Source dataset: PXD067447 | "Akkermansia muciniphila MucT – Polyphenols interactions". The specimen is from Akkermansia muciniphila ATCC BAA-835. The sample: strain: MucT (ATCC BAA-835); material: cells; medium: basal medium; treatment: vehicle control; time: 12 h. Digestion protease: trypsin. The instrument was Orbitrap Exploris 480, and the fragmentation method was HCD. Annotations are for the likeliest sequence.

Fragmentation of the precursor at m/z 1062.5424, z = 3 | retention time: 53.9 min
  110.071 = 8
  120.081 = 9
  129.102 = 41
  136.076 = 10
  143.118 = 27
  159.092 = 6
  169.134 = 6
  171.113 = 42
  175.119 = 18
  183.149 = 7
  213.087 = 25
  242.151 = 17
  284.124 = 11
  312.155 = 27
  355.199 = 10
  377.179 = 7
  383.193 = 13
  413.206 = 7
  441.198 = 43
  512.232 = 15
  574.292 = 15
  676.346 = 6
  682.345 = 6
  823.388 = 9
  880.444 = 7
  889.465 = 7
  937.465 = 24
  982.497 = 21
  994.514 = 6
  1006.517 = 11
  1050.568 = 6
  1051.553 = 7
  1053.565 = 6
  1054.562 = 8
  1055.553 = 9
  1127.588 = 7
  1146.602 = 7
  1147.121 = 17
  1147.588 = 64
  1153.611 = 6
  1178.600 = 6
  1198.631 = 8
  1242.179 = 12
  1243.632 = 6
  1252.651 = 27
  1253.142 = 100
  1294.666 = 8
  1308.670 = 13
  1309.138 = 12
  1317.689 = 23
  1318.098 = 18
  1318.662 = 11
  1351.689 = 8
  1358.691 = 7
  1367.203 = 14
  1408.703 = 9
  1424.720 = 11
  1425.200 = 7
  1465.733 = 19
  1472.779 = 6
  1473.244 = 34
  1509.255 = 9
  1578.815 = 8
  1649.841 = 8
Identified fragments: y1 (175.119) | y3 (377.179) | y5 (676.346) | y7 (880.444) | y8 (937.465) | y10 (1147.588) | y10²⁺ (574.292) | y11 (1294.666) | y12 (1351.689) | y13 (1408.703) | y14 (1465.733) | y15 (1578.815) | y16 (1649.841) | y22²⁺ (1146.602) | y24²⁺ (1252.651) | b2 (171.113) | b3 (242.151) | b7 (682.345) | b18²⁺ (889.465) | b24²⁺ (1153.611) | y24-H2O²⁺ (1243.632) | y25-NH3²⁺ (1308.670) | a2 (143.118) | int(APD) (284.124) | int(PDV) (312.155) | int(VAPD) (383.193) | int(PDVE) (441.198) | Imm-F (120.081) | Imm-W (159.092)
Candidates:
* AVAPDVEPDGISWAKALGGGFPIGGFWISDR (prob. 0.99)
PTMs: none
Formula: C148H217N37O42
Explained intensity: 48%
Bonds covered: 16 of 30
From protein: Acetylornithine and succinylornithine aminotransferase (Amuc_0872, B2UQH0)
Location: 242-272
Residues the ladder does not order: A1-V2, P4-E7, P8-D9, G10-K15, P22-I23, G25-F26, W27-I28, S29-D30